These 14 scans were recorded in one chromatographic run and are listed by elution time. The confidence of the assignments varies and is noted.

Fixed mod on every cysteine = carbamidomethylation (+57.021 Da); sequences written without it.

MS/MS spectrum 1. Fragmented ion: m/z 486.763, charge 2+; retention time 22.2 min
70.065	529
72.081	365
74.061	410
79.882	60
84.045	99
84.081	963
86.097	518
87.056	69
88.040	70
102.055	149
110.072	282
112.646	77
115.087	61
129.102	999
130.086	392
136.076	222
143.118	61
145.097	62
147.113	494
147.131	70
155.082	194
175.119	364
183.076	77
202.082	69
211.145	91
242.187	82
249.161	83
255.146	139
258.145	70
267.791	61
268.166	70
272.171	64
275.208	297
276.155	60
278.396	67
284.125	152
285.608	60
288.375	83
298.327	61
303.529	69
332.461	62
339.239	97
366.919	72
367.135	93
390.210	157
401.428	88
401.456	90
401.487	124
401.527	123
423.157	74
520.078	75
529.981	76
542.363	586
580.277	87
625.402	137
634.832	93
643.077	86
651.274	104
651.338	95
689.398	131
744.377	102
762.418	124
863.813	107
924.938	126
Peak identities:
m/z 70.065: immonium P
m/z 74.061: immonium T
m/z 84.045: a1
m/z 84.081: immonium K-17
m/z 86.097: immonium L/I
m/z 129.102: y1-18
m/z 130.086: y1-17
m/z 147.113: y1
m/z 155.082: a2
m/z 183.076: b2
m/z 268.166: int(GPL)
m/z 275.208: y2
m/z 284.125: b3
m/z 339.239: int(PLK)
m/z 542.363: y5
m/z 625.402: y6-64
m/z 689.398: y6
m/z 762.418: b8-64
Peptide matches:
  [Gln->pyro-Glu]-QATM[Oxidation]GPLKK	firm, 99%
Intensity explained: 57% | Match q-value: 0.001

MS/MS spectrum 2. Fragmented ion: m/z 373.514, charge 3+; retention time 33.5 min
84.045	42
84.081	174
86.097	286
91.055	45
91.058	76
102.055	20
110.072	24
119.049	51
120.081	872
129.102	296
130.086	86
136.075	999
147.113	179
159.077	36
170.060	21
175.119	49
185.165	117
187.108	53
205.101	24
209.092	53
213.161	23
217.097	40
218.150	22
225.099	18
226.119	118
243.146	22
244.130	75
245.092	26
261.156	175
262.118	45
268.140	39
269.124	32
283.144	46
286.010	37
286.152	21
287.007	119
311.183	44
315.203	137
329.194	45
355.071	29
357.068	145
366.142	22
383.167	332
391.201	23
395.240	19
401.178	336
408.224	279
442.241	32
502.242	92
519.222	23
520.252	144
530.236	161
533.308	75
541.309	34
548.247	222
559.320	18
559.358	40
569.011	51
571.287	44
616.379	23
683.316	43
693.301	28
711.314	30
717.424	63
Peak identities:
m/z 84.045: immonium E-18
m/z 84.081: immonium K-17
m/z 102.055: a1
m/z 120.081: immonium F
m/z 129.102: y1-18
m/z 130.086: y1-17
m/z 136.075: immonium Y
m/z 147.113: y1
m/z 243.146: y2-18
m/z 244.130: y2-17
m/z 261.156: y2
m/z 262.118: int(FN)
m/z 268.140: b2-18
m/z 269.124: b2-17
m/z 286.152: b2
m/z 383.167: b3-18
m/z 391.201: y3-17
m/z 401.178: b3
m/z 408.224: y3
m/z 520.252: a4
m/z 530.236: b4-18
m/z 548.247: b4
m/z 571.287: y4
m/z 683.316: a5
m/z 693.301: b5-18
m/z 711.314: b5
Peptide matches:
  ERDFYFNK	firm, 99%
Intensity explained: 68% | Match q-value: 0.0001

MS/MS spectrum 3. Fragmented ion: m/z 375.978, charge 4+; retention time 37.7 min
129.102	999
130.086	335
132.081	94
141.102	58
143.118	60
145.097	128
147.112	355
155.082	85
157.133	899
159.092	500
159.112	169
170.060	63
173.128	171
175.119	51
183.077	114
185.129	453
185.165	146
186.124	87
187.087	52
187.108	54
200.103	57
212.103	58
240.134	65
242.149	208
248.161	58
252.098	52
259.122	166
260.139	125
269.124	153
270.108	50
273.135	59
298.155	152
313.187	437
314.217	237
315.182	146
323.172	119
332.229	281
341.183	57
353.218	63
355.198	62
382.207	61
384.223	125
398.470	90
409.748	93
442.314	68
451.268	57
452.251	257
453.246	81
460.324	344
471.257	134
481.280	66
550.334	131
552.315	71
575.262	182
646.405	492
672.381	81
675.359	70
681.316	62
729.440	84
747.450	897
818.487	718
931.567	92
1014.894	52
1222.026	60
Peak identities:
m/z 129.102: y1-18
m/z 130.086: y1-17
m/z 147.112: y1
m/z 157.133: a2
m/z 159.092: immonium W
m/z 159.112: int(SV-28)
m/z 185.129: b2
m/z 186.124: int(KG)
m/z 187.108: int(SV)
m/z 200.103: int(QA)
m/z 242.149: int(LQ)
m/z 313.187: b3
m/z 314.217: y3-18
m/z 315.182: int(WK)
m/z 332.229: y3
m/z 384.223: b4
m/z 409.748: y7^2+
m/z 442.314: y4-18
m/z 453.246: b5-18
m/z 460.324: y4
m/z 471.257: b5
m/z 550.334: y10-18^2+
m/z 552.315: b6-18
m/z 646.405: y5
m/z 729.440: y6-18
m/z 747.450: y6
m/z 818.487: y7
m/z 931.567: y8
Peptide matches:
  ALQASVLATWKGKK	firm, 99%
Intensity explained: 72% | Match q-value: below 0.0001

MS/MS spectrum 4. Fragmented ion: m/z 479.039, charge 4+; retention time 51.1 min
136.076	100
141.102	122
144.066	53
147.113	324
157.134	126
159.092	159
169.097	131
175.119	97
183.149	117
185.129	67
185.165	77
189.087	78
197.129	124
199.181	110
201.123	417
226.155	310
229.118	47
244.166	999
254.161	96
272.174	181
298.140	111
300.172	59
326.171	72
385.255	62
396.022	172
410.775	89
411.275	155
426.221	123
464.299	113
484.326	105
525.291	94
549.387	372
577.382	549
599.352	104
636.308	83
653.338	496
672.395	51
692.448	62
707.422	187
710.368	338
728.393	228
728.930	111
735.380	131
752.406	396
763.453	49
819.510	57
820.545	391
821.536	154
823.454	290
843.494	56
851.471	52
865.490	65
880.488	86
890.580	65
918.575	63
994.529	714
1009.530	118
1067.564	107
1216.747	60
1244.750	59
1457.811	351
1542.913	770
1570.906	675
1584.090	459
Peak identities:
m/z 147.113: y1
m/z 226.155: y2-18
m/z 244.166: y2
m/z 410.775: y7^2+
m/z 735.380: b7-17
m/z 752.406: b7
m/z 820.545: y7
m/z 851.471: b8
Peptide matches:
  VNGRPLDVLEPRPLLPK	good, 90%
Intensity explained: 21% | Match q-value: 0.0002
Probably co-isolated: DTVLWLNAVHNR (3+, m/z 479.93): y1 175.119, y3 426.221, y4 525.291, y6 710.368, b6 728.393, y7 823.454, y8 1009.530

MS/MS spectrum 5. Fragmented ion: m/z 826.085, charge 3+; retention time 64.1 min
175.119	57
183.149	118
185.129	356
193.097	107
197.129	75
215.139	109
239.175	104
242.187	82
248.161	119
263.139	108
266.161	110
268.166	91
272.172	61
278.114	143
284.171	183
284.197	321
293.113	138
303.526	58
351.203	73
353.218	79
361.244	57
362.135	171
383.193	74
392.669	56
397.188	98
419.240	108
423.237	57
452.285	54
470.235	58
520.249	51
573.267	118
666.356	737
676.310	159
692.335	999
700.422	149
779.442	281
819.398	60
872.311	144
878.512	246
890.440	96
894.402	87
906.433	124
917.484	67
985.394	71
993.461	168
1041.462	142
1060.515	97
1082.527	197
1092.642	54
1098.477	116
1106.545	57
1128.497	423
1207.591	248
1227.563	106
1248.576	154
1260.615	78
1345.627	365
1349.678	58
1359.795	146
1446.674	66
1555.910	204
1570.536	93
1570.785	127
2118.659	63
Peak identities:
m/z 242.187: b2
m/z 248.161: y2
m/z 361.244: y3
m/z 700.422: y6
m/z 917.484: b7
m/z 1248.576: y10
m/z 1345.627: y11
m/z 1446.674: y12
Peptide matches:
  IKYDFLHITPPMCCPEILTK	good, 90%
Intensity explained: 11% | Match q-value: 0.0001
Probably co-isolated: LAVVYESVPCGNESLKPVPAVTLVLPVADHK (4+, m/z 826.20): b2 185.129, y2 284.171, b3 284.197, y4 470.235, y6 666.356, y7 779.442, y8 878.512, y10 1092.642, y13 1359.795, y15 1555.910

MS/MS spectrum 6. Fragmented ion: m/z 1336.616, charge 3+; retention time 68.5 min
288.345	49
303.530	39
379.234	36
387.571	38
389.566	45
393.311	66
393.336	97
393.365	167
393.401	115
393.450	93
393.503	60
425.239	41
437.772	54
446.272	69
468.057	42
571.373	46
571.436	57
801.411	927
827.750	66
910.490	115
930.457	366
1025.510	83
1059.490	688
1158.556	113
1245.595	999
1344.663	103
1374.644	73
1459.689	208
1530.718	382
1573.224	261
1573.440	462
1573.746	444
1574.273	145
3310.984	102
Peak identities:
m/z 425.239: b4-17
m/z 446.272: y4
m/z 801.411: y7
m/z 910.490: b8-17
m/z 930.457: y8
m/z 1025.510: b9-17
m/z 1059.490: y9
m/z 1158.556: y10
m/z 1245.595: y11
m/z 1344.663: y12
m/z 1459.689: y13
m/z 1530.718: y14
Peptide matches:
  QLTVEKVEDESMVEQQDGDMSVADVSVEEPEESIAR	good, 90%
Intensity explained: 62% | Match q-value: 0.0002

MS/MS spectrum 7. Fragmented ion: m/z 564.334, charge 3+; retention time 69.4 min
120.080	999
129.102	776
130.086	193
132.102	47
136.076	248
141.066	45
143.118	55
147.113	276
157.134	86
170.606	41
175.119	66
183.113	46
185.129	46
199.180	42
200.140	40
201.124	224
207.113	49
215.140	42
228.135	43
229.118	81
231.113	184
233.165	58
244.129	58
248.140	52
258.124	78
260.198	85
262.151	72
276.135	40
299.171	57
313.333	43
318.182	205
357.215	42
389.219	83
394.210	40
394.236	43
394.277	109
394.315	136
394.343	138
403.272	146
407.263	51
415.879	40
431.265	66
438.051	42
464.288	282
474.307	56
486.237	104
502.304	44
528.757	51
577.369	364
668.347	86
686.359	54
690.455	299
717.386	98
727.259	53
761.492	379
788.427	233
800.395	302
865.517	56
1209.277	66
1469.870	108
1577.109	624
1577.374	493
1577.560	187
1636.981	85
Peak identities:
m/z 120.080: immonium F
m/z 129.102: y1-18
m/z 130.086: y1-17
m/z 147.113: y1
m/z 248.140: a2
m/z 258.124: b2-18
m/z 260.198: y2
m/z 276.135: b2
m/z 299.171: int(ANI)
m/z 318.182: int(LGF)
m/z 357.215: int(IDK)
m/z 389.219: b3
m/z 407.263: y3
m/z 431.265: int(ILGF)
m/z 464.288: y4
m/z 486.237: b4-18
m/z 577.369: y5
m/z 686.359: b6-17
m/z 690.455: y6
m/z 761.492: y7
m/z 800.395: b7-17
Peptide matches:
  QFIDKANIAILGFIK	firm, 99%
Intensity explained: 51% | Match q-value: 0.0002

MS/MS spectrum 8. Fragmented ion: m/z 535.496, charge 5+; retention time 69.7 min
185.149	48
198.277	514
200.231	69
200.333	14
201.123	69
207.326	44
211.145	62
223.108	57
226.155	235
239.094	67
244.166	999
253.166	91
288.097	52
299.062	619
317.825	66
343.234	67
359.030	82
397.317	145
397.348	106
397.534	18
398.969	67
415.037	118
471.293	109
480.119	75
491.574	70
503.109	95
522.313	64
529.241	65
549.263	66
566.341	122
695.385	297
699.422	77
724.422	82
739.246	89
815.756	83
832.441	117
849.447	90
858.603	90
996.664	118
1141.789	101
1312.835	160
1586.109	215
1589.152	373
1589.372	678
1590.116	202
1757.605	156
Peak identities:
m/z 226.155: y2-18
m/z 244.166: y2
m/z 253.166: b2-17
m/z 343.234: y3
m/z 566.341: b5
m/z 695.385: b6
m/z 832.441: b7
Peptide matches:
  LRPAQEHLAGFIHRYQNWLVPK	tentative, 60%

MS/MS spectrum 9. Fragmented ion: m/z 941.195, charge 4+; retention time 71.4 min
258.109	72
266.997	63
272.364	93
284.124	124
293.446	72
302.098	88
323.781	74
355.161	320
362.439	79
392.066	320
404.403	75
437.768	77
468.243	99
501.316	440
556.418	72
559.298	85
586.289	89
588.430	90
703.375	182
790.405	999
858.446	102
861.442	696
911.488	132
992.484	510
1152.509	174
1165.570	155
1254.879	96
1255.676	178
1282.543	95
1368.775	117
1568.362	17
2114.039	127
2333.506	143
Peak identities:
m/z 258.109: int(GEA)
m/z 284.124: int(PGE)
m/z 355.161: int(PGEA)
m/z 468.243: int(PGEAI)
m/z 501.316: y4
m/z 559.298: int(PNLPH)
m/z 703.375: y6
m/z 790.405: y7
m/z 861.442: y8
m/z 992.484: y9
m/z 1152.509: y10
Peptide matches:
  LSPGEAIFLEPNLPHAYLSGDCVECMASSDNVIR	tentative, 60%

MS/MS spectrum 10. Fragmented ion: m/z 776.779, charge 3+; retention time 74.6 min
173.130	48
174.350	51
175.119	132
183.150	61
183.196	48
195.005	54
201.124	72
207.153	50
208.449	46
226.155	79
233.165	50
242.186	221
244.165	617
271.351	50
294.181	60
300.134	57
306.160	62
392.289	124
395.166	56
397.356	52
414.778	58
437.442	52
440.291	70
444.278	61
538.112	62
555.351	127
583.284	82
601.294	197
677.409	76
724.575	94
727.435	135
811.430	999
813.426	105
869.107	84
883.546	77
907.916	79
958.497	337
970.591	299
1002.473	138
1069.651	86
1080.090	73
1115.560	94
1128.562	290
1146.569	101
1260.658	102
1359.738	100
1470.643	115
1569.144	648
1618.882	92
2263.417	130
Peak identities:
m/z 173.130: int(IS-28)
m/z 201.124: int(IS)
m/z 226.155: y2-18
m/z 242.186: int(IK)
m/z 244.165: y2
m/z 440.291: y4-18
m/z 555.351: y5
m/z 583.284: b5-18
m/z 601.294: b5
m/z 677.409: y13-17^2+
m/z 811.430: b7
m/z 883.546: y8
m/z 958.497: b8
m/z 970.591: y9
m/z 1069.651: y10
m/z 1128.562: b10-18
m/z 1146.569: b10
Peptide matches:
  [Acetyl]-SRDISPLFTSLVSSIKPTIPK	good, 90%
Intensity explained: 54% | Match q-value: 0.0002

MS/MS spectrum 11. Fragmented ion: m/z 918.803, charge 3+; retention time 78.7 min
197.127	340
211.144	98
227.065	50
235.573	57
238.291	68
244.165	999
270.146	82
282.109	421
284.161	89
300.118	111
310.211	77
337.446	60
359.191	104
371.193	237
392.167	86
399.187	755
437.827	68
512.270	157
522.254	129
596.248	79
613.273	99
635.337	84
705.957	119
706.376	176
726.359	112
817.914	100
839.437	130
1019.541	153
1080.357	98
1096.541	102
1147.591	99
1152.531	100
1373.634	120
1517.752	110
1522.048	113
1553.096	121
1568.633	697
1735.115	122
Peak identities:
m/z 197.127: int(PV)
m/z 211.144: int(IP)
m/z 244.165: y2
m/z 282.109: b3-18
m/z 284.161: int(SPV)
m/z 300.118: b3
m/z 310.211: int(PVI)
m/z 359.191: y3
m/z 371.193: a4
m/z 399.187: b4
m/z 512.270: b5
m/z 522.254: y4
m/z 613.273: int(PLCNQ)
m/z 635.337: y5
m/z 706.376: y6
m/z 726.359: int(PLCNQL)
m/z 1019.541: y9
m/z 1147.591: y10
Peptide matches:
  DSPVIPLCNQLLQEQAELAIYDPK	good, 90%
Intensity explained: 63% | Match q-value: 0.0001

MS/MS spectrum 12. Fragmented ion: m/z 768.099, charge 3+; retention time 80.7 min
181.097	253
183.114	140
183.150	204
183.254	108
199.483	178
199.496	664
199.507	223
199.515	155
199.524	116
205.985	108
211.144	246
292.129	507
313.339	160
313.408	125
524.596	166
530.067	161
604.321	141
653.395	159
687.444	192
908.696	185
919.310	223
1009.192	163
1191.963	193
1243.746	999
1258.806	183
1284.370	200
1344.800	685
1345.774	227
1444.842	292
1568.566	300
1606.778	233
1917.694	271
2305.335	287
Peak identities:
m/z 292.129: b2
m/z 687.444: y6
m/z 1243.746: y11
m/z 1344.800: y12
Peptide matches:
  YQIDEPIVTPFAQILASLRK	tentative, 60%

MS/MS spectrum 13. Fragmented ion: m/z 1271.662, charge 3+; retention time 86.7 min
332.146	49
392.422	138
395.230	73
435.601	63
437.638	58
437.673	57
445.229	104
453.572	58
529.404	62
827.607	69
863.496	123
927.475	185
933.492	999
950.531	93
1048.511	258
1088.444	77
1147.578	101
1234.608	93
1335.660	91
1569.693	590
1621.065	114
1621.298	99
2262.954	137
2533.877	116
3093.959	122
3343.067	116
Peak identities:
m/z 332.146: b3
m/z 395.230: int(SLPP)
m/z 445.229: b4
m/z 927.475: b9-18
m/z 933.492: y8
m/z 1048.511: y9
m/z 1147.578: y10
m/z 1234.608: y11
m/z 1335.660: y12
Peptide matches:
  TTELVNSSLPPVTLQNISLNNELTSVDPMLNSLMK	tentative, 60%

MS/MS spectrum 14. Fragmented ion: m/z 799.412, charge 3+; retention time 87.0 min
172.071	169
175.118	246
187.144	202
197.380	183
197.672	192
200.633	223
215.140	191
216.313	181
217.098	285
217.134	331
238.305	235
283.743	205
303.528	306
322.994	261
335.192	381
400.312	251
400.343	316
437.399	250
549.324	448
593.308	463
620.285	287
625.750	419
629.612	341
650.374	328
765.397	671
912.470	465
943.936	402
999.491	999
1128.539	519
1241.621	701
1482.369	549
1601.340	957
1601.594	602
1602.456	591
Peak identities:
m/z 172.071: b2
m/z 335.192: y3
m/z 549.324: y5
m/z 650.374: y6
m/z 765.397: y7
m/z 912.470: y8
m/z 999.491: y9
m/z 1128.539: y10
m/z 1241.621: y11
Peptide matches:
  GNLNSELTNLVIESFDTTITSK	good, 90%
Intensity explained: 36% | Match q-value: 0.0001

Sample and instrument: Taxon: Schistosoma mansoni. The sample: material: esophageal fragment; time: adult, 45 days after mouse infection. The enzyme used for digestion was trypsin.